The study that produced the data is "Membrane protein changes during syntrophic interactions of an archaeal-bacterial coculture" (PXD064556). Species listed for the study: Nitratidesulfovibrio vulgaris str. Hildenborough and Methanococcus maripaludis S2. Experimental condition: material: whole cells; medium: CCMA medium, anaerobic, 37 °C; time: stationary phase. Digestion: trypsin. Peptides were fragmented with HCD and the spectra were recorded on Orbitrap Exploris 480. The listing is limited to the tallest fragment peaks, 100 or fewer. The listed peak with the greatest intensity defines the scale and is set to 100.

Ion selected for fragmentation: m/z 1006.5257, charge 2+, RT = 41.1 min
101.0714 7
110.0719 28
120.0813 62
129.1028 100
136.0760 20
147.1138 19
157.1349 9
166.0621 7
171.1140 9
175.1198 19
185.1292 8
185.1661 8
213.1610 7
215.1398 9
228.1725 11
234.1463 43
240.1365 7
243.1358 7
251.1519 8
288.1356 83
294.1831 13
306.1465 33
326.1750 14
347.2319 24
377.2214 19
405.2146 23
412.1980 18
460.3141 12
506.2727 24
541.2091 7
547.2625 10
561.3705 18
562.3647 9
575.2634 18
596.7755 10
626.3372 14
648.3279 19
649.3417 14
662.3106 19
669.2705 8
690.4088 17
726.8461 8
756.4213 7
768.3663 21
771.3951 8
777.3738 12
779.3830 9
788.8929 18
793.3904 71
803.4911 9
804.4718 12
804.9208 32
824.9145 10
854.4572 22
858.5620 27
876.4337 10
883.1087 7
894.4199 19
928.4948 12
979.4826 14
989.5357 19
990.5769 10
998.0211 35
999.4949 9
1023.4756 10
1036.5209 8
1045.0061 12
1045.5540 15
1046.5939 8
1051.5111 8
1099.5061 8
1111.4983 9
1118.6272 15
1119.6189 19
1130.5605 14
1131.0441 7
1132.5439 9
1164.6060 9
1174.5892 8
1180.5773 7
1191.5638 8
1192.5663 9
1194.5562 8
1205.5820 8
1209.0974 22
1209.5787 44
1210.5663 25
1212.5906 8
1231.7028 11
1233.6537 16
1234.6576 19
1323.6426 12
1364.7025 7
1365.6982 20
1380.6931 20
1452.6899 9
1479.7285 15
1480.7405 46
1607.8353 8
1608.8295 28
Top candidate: GTFVKDMDESVIETLISK
Match probability: 50%
Other contenders: GTFVKDMDESVIETLLSK, probability 50%
Mass alone cannot separate the I and L versions.
Neutral mass: 2011.037 Da
Matched peaks for the first candidate:
immonium F: 120.0813
y1-H2O: 129.1028
y1: 147.1138
y2: 234.1463
b3-H2O: 288.1356
b3: 306.1465
y3: 347.2319
a4: 377.2214
b4: 405.2146
y4: 460.3141
y5: 561.3705
b11-NH3++: 596.7755
b6: 648.3279
y6: 690.4088
b14-NH3++: 768.3663
b7: 779.3830
y7: 803.4911
b8: 894.4199
precursor-NH3++: 998.0211
y10: 1118.6272
y11: 1233.6537
y11 isotope: 1234.6576
y12: 1364.7025
y13: 1479.7285
y14: 1607.8353